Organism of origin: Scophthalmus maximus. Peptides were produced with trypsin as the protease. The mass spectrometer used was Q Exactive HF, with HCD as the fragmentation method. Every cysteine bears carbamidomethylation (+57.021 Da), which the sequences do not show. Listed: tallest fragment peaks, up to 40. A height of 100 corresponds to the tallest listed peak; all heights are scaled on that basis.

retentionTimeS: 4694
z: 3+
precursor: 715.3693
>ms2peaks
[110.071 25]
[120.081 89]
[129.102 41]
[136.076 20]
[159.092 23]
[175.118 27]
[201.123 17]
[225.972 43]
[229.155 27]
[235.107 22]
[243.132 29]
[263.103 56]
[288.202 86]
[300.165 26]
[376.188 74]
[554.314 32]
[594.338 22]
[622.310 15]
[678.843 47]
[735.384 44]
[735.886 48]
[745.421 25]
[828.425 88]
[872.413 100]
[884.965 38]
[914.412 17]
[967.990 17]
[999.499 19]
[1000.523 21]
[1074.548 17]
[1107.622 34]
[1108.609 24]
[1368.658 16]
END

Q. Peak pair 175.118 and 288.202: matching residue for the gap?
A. The difference is 113.084, which corresponds to leucine or isoleucine (L/I), residue mass 113.084.

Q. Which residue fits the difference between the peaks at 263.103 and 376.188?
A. The spacing of 113.085 matches leucine or isoleucine (L/I), whose residue mass is 113.084.

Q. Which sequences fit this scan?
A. FDLLWLIQDKPDADADLR [0.99]

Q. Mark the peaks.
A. 120.081 = imm(F) | 159.092 = imm(W) | 175.118 = y1 | 235.107 = a2 | 263.103 = b2 | 288.202 = y2 | 376.188 = b3 | 678.843 = y12++ | 735.384 = y13++ | 735.886 = y13++ iso1 | 828.425 = y14++ | 872.413 = y8 | 884.965 = y15++

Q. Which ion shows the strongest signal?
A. m/z 872.413 = y8; the last 8 residues (PDADADLR), charge 1+.

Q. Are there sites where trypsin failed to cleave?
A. Missed cleavages: none.

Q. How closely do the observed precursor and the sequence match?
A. -4.1 ppm, based on a calculated m/z of 715.3723.

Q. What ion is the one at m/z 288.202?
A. For m/z 288.202, the assignment is y2: the last 2 residues (LR), charge 1+.